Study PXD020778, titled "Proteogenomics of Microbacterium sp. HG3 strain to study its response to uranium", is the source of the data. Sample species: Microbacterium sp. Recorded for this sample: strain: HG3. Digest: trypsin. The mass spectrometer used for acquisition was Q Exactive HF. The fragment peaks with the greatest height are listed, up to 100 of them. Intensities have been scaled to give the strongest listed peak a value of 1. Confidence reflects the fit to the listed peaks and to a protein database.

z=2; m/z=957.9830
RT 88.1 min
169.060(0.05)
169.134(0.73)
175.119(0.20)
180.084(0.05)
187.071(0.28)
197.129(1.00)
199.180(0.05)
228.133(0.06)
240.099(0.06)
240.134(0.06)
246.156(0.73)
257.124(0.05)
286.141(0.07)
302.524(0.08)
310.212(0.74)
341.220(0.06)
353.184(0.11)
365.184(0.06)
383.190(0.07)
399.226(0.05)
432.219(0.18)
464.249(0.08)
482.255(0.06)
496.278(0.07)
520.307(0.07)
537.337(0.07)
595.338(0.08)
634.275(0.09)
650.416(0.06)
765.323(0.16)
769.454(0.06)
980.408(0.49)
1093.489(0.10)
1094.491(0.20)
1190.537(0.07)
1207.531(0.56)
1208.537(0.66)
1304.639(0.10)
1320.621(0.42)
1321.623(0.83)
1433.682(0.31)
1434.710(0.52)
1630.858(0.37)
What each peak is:
310.212 int PVI
246.156 y2
1208.537 y11 13C
1207.531 y11
980.408 y9
1320.621 y12
1433.682 y13
187.071 b2
175.119 y1
432.219 y4
765.323 y7
1093.489 y10
634.275 y6
595.338 b6
464.249 b5-18
383.190 b4
537.337 int PVIIN
286.141 b3
365.184 b4-18
482.255 b5
169.060 b2-18
Peptide matches:
1. EGVPVIINLSQMSDADAR: near certain
Mods: none | Calculated monoisotopic mass: 1913.9517 Da | Protein match: Cell division protein SepF (sepF, A0ACD4BAF6) | Residues whose order the peaks leave open: E1-G2, S10-Q11, S13-D14, A15-D16